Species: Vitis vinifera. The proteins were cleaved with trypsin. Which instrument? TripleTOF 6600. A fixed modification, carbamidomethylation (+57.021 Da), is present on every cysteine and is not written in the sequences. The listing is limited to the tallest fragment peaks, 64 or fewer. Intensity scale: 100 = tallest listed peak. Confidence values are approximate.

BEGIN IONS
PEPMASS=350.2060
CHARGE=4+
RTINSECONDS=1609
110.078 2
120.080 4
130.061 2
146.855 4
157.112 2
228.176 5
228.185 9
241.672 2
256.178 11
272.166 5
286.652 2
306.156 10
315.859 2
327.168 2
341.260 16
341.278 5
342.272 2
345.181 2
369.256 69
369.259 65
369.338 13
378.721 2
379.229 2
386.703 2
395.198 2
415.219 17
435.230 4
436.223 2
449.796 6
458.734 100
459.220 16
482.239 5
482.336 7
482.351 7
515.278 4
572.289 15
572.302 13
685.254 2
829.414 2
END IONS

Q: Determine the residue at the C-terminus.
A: Arginine, symbol R.

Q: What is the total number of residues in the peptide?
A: The peptide has 12 residues.

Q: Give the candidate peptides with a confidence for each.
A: RVLISGSIHYPR (confidence 99%)

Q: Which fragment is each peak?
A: 458.73 y8++; 369.26 b3; 415.22 y7++; 341.26 a3; 572.29 y4; 256.18 b2; 306.16 y8+++; 228.19 a2; 482.35 b4; 272.17 y2; 120.08 b2-NH3++; 435.23 y3; 515.28 y9++; 241.67 b4++; 286.65 y4++; 386.70 y6++; 395.20 internal-GSIH; 829.41 y7

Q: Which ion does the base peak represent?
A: m/z 458.734 is assigned as y8++, that is, the last 8 residues (SGSIHYPR), charge 2+.

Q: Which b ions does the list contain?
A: b2, b3 and b4.